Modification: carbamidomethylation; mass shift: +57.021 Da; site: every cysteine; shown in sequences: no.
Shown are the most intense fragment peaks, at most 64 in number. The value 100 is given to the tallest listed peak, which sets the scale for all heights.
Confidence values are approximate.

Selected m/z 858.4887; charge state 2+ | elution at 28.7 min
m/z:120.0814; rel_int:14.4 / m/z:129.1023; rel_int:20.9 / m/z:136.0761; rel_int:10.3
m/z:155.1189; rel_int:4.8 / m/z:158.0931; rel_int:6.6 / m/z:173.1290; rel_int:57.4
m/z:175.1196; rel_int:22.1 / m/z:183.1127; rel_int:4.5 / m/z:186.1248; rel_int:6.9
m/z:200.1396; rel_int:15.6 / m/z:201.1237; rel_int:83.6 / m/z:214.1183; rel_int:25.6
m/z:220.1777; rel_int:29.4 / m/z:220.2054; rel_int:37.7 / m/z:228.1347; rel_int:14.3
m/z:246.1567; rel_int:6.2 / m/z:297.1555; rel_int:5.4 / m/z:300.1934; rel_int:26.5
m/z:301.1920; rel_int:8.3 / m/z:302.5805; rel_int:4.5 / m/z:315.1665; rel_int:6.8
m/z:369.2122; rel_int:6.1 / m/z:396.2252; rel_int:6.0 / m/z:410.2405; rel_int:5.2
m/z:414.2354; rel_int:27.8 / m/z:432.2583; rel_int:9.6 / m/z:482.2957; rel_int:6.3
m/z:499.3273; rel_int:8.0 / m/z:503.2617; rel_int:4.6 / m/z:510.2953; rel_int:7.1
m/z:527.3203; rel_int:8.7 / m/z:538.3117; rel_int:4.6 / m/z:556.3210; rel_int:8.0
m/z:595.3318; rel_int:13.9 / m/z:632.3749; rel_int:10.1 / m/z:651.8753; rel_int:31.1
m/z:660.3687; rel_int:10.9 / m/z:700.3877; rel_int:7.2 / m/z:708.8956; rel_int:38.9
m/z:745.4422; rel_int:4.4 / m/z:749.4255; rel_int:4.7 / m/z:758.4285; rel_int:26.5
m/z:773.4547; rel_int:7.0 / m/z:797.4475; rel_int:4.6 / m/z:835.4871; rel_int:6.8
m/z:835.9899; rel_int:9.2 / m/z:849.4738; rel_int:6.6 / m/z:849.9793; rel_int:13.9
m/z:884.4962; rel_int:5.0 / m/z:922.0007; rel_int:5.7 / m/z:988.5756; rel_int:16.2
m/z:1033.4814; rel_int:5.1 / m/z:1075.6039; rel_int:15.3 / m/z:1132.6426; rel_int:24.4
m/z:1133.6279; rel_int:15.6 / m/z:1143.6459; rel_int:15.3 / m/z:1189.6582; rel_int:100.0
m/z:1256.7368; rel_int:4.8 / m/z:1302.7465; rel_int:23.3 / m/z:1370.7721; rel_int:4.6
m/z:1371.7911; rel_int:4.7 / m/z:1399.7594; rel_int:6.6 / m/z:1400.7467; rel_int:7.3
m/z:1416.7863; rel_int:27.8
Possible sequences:
1. SLVNLGGSKSIS[Formyl]ISVAR: tentative, 60%
2. SLVNLGGSKSISIS[Formyl]VAR: doubtful, 25%
Localization is not certain.
Organism: Homo sapiens; Observed mass: 1714.963 Da
Fragment assignments (top candidate): 158.0931 y1-NH3, 173.1290 a2, 175.1196 y1, 183.1127 b2-H2O, 186.1248 internal VN-CO, 200.1396 internal NL-CO, 201.1237 b2, 214.1183 internal VN, 228.1347 internal NL, 246.1567 y2, 300.1934 b3, 315.1665 internal LGGS, 396.2252 b4-H2O, 414.2354 b4, 432.2583 y4, 499.3273 a5, 510.2953 b5-NH3, 527.3203 b5, 538.3117 y10++, 595.3318 y12++, 651.8753 y13++, 660.3687 y6, 700.3877 y14-NH3++, 708.8956 y14++, 749.4255 y15-H2O++, 758.4285 y15++, 773.4547 y7, 849.9793 prec-NH3++, 988.5756 y9, 1132.6426 y11, 1189.6582 y12, 1302.7465 y13, 1399.7594 y14-NH3, 1416.7863 y14

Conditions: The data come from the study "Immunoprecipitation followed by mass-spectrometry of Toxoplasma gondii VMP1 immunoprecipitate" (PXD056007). Organism of origin: Toxoplasma gondii RH. Conditions of this sample: strain: RH TIR1; material: tachyzoites grown in human foreskin fibroblasts; genotype: parental (RHTIR1); treatment: no auxin (IAA); time: 48 h post-infection; extract: anti-HA immunoprecipitate. Digestion: trypsin. Run on Q Exactive HF, fragmented with HCD.